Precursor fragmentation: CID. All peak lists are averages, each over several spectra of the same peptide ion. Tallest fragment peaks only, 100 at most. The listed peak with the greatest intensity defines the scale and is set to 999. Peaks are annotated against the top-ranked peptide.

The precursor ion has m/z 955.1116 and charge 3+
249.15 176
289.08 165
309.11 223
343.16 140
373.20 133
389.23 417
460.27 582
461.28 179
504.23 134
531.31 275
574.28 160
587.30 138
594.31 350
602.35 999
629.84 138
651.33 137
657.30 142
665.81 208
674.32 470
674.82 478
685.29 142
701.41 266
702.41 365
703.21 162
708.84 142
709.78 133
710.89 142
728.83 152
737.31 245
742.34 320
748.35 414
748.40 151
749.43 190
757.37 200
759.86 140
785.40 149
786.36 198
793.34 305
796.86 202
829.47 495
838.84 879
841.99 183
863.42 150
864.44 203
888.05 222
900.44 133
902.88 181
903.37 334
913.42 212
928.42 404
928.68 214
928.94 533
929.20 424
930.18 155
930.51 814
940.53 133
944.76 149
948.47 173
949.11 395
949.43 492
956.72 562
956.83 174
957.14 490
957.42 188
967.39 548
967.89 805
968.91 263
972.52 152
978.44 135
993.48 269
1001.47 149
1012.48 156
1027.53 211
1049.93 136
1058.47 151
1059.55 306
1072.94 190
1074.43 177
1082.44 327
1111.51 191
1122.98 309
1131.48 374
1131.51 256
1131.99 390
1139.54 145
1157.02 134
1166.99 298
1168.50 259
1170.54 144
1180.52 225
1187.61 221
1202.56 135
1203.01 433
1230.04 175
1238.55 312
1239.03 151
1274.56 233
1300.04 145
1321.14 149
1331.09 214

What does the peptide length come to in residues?
25 amino acid residues.

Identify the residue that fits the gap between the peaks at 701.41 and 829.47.
They sit 128.06 apart, and that matches glutamine (Q) (residue mass 128.06).

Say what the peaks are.
389.23 [y3], 460.27 [y4], 461.28 [y4 iso1], 531.31 [y5], 594.31 [y11++], 602.35 [y6], 665.81 [y12-NH3++], 674.32 [y12++], 674.82 [y12++ iso1], 685.29 [b12++], 701.41 [y7], 748.40 [b7], 796.86 [y14-NH3++], 829.47 [y8], 838.84 [b14++], 863.42 [b8], 902.88 [b15++], 903.37 [b15++ iso1], 930.51 [y9], 949.11 [parent-H2O+++], 949.43 [parent-NH3+++], 967.39 [b16++], 967.89 [b16++ iso1], 1049.93 [y18-NH3++], 1058.47 [y18++], 1059.55 [y10], 1072.94 [b18-H2O++], 1122.98 [b19-NH3++], 1131.48 [b19++], 1131.99 [b19++ iso1], 1139.54 [b10], 1166.99 [b20++], 1187.61 [y11]

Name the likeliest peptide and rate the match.
NLHANVVDEFDDFC[+57.0215]QETQVAAALEK, 99%

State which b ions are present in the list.
b7, b8, b10, b12, b14, b15, b16, b19 and b20.